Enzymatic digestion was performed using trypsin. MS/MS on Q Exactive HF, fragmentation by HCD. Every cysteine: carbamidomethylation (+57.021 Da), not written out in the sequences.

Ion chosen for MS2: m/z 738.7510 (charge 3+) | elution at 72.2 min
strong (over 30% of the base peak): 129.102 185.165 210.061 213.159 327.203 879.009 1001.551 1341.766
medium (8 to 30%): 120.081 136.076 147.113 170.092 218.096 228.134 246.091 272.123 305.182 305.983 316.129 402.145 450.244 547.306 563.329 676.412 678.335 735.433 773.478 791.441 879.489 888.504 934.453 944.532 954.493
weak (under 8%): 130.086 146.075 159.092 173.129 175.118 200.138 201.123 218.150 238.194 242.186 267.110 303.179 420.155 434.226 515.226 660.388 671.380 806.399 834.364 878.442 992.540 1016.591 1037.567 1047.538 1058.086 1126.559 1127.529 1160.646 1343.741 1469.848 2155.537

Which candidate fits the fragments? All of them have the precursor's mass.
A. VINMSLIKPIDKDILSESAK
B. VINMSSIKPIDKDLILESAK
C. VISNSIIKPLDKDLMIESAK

(B)
Matching b and y ions: 10 for A, 19 for B and 9 for C.

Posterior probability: 99%
Fragment assignments: 129.102 y1-18, 130.086 y1-17, 147.113 y1, 185.165 a2, 200.138 y2-18, 201.123 y2-17, 213.159 b2, 218.096 internal NM-28, 218.150 y2, 228.134 internal IN, 242.186 internal IK, 246.091 internal NM, 305.182 y3, 327.203 b3, 420.155 internal NMSS, 434.226 y4, 547.306 y5, 660.388 y6, 671.380 y12^2, 735.433 y13^2, 773.478 y7, 879.009 y16^2, 888.504 y8, 944.532 y17^2, 992.540 y18-18^2, 1001.551 y18^2, 1016.591 y9, 1058.086 y19^2, 1341.766 y12, 1469.848 y13